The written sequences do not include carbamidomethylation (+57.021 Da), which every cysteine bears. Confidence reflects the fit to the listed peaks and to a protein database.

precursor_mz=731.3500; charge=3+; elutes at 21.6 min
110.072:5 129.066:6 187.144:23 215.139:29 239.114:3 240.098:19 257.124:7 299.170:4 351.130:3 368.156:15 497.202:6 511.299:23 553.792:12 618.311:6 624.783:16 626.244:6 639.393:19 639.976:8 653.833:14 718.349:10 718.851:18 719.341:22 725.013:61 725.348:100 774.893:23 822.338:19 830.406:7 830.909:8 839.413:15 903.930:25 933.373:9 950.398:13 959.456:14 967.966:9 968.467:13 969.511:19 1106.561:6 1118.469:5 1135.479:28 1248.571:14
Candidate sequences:
1. QQQEELEAEHGTGDKPAAPR selected as M+1, probable
Modifications: none
Elemental formula: C90H143N29O35
Source protein: Bystin (BYSL, Q13895)
Protein positions: 64-83
Organism: Homo sapiens
Order not fixed by the main ion series: G11-D14, P16-R20
Annotated peaks: [(725.348, "parent-NH3^3"), (725.013, "parent-H2O^3"), (903.930, "y17^2"), (774.893, "y15^2"), (511.299, "y5"), (969.511, "y10"), (240.098, "b2-NH3"), (639.393, "y6"), (718.851, "y14^2 13C"), (839.413, "y16^2"), (368.156, "b3-NH3"), (959.456, "y18-NH3^2"), (653.833, "y13^2"), (968.467, "y18^2 13C"), (553.792, "y11^2"), (718.349, "y14^2"), (967.966, "y18^2"), (830.909, "y16-H2O^2 13C"), (257.124, "b2"), (830.406, "y16-H2O^2"), (497.202, "b4-NH3"), (618.311, "y12^2"), (626.244, "b5-NH3"), (1106.561, "y11"), (110.072, "imm(H)"), (239.114, "b2-H2O")]

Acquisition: Sample species: Homo sapiens. Enzyme: trypsin. The fragments were produced by HCD.